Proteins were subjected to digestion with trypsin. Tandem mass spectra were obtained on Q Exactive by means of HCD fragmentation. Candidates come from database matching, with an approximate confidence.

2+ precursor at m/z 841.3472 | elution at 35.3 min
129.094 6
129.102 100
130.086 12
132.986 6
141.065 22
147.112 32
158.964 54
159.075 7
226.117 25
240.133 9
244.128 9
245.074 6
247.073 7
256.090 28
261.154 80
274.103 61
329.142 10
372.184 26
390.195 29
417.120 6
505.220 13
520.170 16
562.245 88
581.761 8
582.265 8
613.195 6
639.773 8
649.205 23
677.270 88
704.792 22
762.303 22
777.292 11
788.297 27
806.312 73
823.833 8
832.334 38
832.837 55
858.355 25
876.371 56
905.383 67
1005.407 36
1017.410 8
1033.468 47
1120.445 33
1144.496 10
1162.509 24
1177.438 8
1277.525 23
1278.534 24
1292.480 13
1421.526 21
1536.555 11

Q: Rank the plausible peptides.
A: GTDMDEKVEN[Deamidated]GDENK, 99%

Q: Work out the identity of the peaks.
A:
- y1-H2O, 129.102
- y1-NH3, 130.086
- b2-H2O, 141.065
- y1, 147.112
- b2, 159.075
- y2-NH3, 244.128
- int(DE), 245.074
- int(DM), 247.073
- b3-H2O, 256.090
- y2, 261.154
- b3, 274.103
- y3-H2O, 372.184
- y3, 390.195
- int(EN[Deamidated]GD), 417.120
- y4, 505.220
- b5, 520.170
- y5, 562.245
- y10++, 581.761
- y10++ isotope, 582.265
- b6, 649.205
- y6, 677.270
- y12++, 704.792
- y13++, 762.303
- b7, 777.292
- y7-H2O, 788.297
- y7, 806.312
- prec-H2O++, 832.334
- prec-NH3++, 832.837
- b8-H2O, 858.355
- b8, 876.371
- y8, 905.383
- b9, 1005.407
- y9, 1033.468
- b10, 1120.445
- y10-H2O, 1144.496
- y10, 1162.509
- b11, 1177.438
- y11, 1277.525
- y11 isotope, 1278.534
- b12, 1292.480
- b13, 1421.526